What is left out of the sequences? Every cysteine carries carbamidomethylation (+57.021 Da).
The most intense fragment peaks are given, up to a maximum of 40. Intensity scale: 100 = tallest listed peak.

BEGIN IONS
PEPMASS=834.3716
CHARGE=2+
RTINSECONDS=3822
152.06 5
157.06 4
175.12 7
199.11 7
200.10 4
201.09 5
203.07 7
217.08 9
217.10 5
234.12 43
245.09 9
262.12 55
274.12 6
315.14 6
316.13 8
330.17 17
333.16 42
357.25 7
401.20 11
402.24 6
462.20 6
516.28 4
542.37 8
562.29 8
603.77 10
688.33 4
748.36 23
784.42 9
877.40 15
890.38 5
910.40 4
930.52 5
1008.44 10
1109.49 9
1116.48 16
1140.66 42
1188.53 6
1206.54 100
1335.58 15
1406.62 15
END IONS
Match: NFAEPTMEGETNATR (very high)
Modifications: none
Elemental formula: C68H106N20O27S
Matched intensity: 69%
Backbone bonds with an ion: 9 of 14
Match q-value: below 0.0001
From protein: Phosphotransferase family protein (SPO1962, Q5LS08)
Residues: 112-126
Residues the ladder does not order: N1-F2, G9-E10, T11-T14
Fragment assignments: 175.12 (y1) | 199.11 (internal PT) | 201.09 (internal AE) | 234.12 (a2) | 245.09 (b2-NH3) | 262.12 (b2) | 315.14 (b3-H2O) | 316.13 (b3-NH3) | 333.16 (b3) | 462.20 (b4) | 562.29 (y5) | 603.77 (y11(2+)) | 748.36 (y7) | 877.40 (y8) | 1008.44 (y9) | 1109.49 (y10) | 1188.53 (y11-H2O) | 1206.54 (y11) | 1335.58 (y12) | 1406.62 (y13)
Probably co-isolated: TDIAQPLTTADGKPLK [z=2] - 217.08 (b2) | 330.17 (b3) | 357.25 (y3) | 401.20 (b4) | 542.37 (y5) | 930.52 (y9) | 1140.66 (y11)

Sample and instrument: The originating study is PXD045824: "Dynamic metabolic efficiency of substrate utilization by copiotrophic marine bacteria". The study covers Alteromonas macleodii and Ruegeria pomeroyi DSS-3. Sample details: strain: DSS-3; material: cells; medium: glucose + acetate. Digestion protease: trypsin. Recorded on Orbitrap Fusion.